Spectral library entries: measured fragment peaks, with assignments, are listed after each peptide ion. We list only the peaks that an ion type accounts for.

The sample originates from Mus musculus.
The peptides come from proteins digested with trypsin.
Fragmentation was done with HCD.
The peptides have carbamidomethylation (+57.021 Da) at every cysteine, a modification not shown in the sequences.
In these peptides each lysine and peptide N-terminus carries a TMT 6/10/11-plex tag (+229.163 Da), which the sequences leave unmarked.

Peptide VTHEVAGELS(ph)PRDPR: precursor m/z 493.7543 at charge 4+
102.056 199 imm. E
110.072 533 imm. H
112.088 17 imm. R-NH3
158.093 23 y1-NH3
175.120 329 y1
230.171 91 cleaved tag
254.162 65 y2-H2O
255.146 69 y2-NH3
258.109 19 internal-AGE
272.172 999 y2
284.177 296 b3 2+
301.244 54 a1
329.240 109 b1
348.698 339 b4 2+
369.189 119 y3-H2O
398.233 25 b5 2+
402.292 17 a2
412.276 59 b2-H2O
430.288 344 b2
433.749 19 b6 2+
462.259 18 b7 2+
539.352 21 a3
567.348 159 b3
696.389 83 b4
Probability: 99%

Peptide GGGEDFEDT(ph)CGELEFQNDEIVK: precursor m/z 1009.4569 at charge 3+
101.072 79 imm. Q
102.056 265 imm. E
120.081 745 imm. F
133.044 62 imm. C(cam)
187.072 86 internal-GE
230.171 689 cleaved tag
243.135 235 internal-EL
245.078 108 internal-ED
276.135 63 internal-FQ
287.193 69 b1
359.121 72 internal-NDE
376.277 999 y1
401.236 69 b3
475.346 696 y2
530.279 102 b4
588.430 307 y3
645.306 975 b5
717.473 270 y4
792.375 414 b6
832.499 114 y5
921.416 626 b7
946.540 108 y6
1036.445 321 b8
1119.482 258 b9-H3PO4
Probability: 99%

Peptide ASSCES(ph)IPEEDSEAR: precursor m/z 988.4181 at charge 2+
175.119 491 y1
227.103 133 internal-PE
230.171 999 cleaved tag
246.157 634 y2
273.213 268 a1
301.208 376 b1
356.145 68 internal-PEE
388.240 126 b2
462.232 657 y4
471.172 69 internal-PEED
577.261 88 y5
607.307 82 a4
635.303 131 b4
764.344 227 b5
833.365 227 b6-H3PO4
932.397 382 y8
946.448 298 b7-H3PO4
Probability: 99%

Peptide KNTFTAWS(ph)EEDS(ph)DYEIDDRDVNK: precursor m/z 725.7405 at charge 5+
102.056 416 imm. E
120.081 248 imm. F
136.076 770 imm. Y
159.092 179 imm. W
230.171 469 cleaved tag
376.276 282 y1
401.765 138 b3 2+
430.762 392 y5 2+
475.299 252 b4 2+
488.276 999 y6 2+
490.320 176 y2
516.817 86 b5-H2O 2+
525.823 451 b5 2+
545.789 558 y7 2+
561.342 552 b6 2+
589.386 111 y3
602.331 811 y8 2+
657.845 189 y9-H2O 2+
666.852 923 y9 2+
688.886 403 b8-H3PO4 2+
704.416 98 y4
748.384 645 y10 2+
753.411 439 b9-H3PO4 2+
802.406 43 b9 2+
805.893 107 y11 2+
817.936 222 b10-H3PO4 2+
840.406 122 y12-H3PO4 2+
889.401 49 y12 2+
897.920 412 y13-H3PO4 2+
962.439 61 y14-H3PO4 2+
Probability: 98%